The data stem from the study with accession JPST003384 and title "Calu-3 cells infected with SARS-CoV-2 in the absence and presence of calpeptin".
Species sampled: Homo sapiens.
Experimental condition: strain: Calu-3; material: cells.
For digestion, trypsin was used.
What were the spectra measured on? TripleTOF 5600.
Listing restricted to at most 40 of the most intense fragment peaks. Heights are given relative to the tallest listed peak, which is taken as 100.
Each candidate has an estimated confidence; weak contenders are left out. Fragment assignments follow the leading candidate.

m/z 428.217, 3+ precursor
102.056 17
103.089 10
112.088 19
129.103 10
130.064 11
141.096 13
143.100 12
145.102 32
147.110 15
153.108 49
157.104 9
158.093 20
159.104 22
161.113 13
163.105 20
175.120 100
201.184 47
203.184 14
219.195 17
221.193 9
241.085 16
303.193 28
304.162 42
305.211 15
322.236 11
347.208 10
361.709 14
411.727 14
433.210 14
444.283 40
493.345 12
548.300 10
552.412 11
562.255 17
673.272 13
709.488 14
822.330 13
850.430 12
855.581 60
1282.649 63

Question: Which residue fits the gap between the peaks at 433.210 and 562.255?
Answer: Subtraction gives 129.045, which matches the residue mass of glutamate (E) (129.043).

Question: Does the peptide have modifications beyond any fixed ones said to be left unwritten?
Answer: Yes. Modification list: an iTRAQ 8-plex tag on the N-terminus.

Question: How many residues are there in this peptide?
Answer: Its length is 7 residues.

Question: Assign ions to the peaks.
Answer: 175.120 (y1 +R); 304.162 (y2 +E); 433.210 (y3 +E); 562.255 (y4 +E); 822.330 (y6 +ME); 850.430 (b4); 158.093 (y1-NH3); 673.272 (y5-H2O); 1282.649 (parent); 102.056 (immonium E); 112.088 (immonium R-NH3); 305.211 (tag ion)

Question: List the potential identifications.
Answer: (+304.21)-RMEEEER, 99%

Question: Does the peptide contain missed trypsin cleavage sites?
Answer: The chain stayed uncut after R1, which makes 1.

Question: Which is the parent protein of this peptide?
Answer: Plectin (PLEC, Q15149), residues 1480 to 1486.

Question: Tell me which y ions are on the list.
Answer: y1, y2, y3, y4 and y6.